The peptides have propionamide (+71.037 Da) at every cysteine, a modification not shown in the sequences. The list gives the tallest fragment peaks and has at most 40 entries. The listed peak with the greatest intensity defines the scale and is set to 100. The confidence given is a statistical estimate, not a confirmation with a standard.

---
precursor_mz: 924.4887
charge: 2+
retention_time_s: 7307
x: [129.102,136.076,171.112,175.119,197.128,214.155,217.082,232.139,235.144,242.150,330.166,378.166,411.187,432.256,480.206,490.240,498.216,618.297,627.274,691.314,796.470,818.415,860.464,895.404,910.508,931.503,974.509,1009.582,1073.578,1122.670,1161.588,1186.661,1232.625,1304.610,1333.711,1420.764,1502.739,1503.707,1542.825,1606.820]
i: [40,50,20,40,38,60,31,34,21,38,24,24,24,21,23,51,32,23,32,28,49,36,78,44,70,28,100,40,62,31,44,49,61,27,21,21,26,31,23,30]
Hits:
  QIADSFLVNPAM(ox)LTVGR - confident
Modifications: oxidation on M12; Calculated mass: 1846.9611 Da; Intensity explained: 51%; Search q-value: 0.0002; Source protein: RNA helicase (PANT1444_LOCUS19059, A0A7S0NDT3); Residues: 43-59; Neutral mass: 1846.963 Da; Stretches of unproven order: Q1-I2, A3-D4, S5-F6, P10-L13, T14-V15
Peak assignments: [(974.509, "y9"), (860.464, "y8"), (910.508, "y9-CH4SO"), (1073.578, "y10"), (214.155, "a2"), (1186.661, "y11"), (796.470, "y8-CH4SO"), (1009.582, "y10-CH4SO"), (175.119, "y1"), (242.150, "b2"), (232.139, "y2"), (498.216, "b5-NH3"), (1606.820, "y15"), (411.187, "b4-NH3"), (1542.825, "y15-CH4SO"), (432.256, "y4"), (1420.764, "y13")]

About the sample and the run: Recorded for this sample: method: Q Exactive HF. enzyme=trypsin. Peptide fragmentation: HCD.